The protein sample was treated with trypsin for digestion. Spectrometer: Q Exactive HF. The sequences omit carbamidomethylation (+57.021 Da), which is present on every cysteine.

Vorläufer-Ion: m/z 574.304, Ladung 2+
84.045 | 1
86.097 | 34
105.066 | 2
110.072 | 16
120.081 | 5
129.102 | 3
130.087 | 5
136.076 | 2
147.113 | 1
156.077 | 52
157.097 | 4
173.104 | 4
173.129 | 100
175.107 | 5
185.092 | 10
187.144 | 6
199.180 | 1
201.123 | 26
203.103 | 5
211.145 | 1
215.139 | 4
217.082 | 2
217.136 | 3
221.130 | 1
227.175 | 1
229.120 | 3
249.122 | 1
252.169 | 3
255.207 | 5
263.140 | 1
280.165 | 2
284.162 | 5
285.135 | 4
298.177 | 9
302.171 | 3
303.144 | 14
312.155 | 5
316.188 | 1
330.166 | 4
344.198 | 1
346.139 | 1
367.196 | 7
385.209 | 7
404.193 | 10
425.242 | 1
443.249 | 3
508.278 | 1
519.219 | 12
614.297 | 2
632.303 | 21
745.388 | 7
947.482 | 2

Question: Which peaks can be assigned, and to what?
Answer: y(1) +H 156.077, y(2) +F 303.144, y(3) +T 404.193, y(4) +D 519.219, y(5) +I 632.303, y(6) +I 745.388, y(8) +TT 947.482, b(2) +SI 201.123, b(3) +T 302.171, y(2)-18 285.135, y(5)-18 614.297, b(3)-18 284.162, b(4)-18 385.209, a(2) 173.129, TT-28 internal 175.107, TT-18 internal 185.092, IT-28 internal 187.144, II-28 internal 199.180, TT internal 203.103, IT internal 215.139, DT internal 217.082, TF-28 internal 221.130, II internal 227.175, ID internal 229.120, TF internal 249.122, ITT-18 internal 298.177, IDT-18 internal 312.155, ITT internal 316.188, IDT internal 330.166, TIID internal 443.249, L/I immonium 86.097, H immonium 110.072, F immonium 120.081

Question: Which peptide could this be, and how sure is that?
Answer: SITTIIDTFH
How sure: secure

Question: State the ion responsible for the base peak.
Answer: You are looking at a(2) at m/z 173.129, which corresponds to the first 2 residues (SI), charge 1+, minus CO.

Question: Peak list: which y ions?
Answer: y1, y2, y3, y4, y5, y6 and y8.